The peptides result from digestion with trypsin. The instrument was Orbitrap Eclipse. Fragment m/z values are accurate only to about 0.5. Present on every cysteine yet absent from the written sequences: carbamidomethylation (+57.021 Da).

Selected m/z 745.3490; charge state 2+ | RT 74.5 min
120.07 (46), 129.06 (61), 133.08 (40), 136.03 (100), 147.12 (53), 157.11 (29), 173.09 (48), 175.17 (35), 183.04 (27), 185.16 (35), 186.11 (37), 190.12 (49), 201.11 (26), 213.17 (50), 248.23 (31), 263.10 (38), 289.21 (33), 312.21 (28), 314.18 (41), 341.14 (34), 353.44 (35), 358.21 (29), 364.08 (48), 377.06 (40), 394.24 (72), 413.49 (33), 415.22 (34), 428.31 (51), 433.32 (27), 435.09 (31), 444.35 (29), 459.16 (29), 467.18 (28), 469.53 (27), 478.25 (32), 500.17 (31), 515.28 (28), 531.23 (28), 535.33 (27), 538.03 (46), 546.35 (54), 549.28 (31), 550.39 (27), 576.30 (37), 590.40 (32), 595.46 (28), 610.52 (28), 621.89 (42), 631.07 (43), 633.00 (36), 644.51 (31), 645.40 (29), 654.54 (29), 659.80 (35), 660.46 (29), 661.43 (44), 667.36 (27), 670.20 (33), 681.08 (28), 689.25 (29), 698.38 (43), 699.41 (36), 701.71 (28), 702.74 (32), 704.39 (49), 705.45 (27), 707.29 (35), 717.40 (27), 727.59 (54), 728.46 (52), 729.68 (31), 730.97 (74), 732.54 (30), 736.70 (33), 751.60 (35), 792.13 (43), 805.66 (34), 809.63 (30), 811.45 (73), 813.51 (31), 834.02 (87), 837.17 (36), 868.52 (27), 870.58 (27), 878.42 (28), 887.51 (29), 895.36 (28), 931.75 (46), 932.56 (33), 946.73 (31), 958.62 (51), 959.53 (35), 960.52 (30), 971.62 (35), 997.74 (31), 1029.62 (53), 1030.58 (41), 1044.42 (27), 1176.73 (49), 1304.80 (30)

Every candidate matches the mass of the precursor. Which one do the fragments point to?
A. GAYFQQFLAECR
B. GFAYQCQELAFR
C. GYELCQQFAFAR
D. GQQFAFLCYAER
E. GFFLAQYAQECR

(D)
Ion matches (b and y): 4 for A, 2 for B, 2 for C, 12 for D and 2 for E.

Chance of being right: 99%
Peaks accounted for:
mz,ion
175.17,y1
698.38,y5
811.45,y6
958.62,y7
1029.62,y8
1176.73,y9
1304.80,y10
186.11,b2
314.18,b3
157.11,y1-18
358.21,y3-17
444.35,b4-17
515.28,b5-17
433.32,a4
736.70,precursor-18^2
120.07,imm(F)
136.03,imm(Y)
959.53,y7 iso1
1030.58,y8 iso1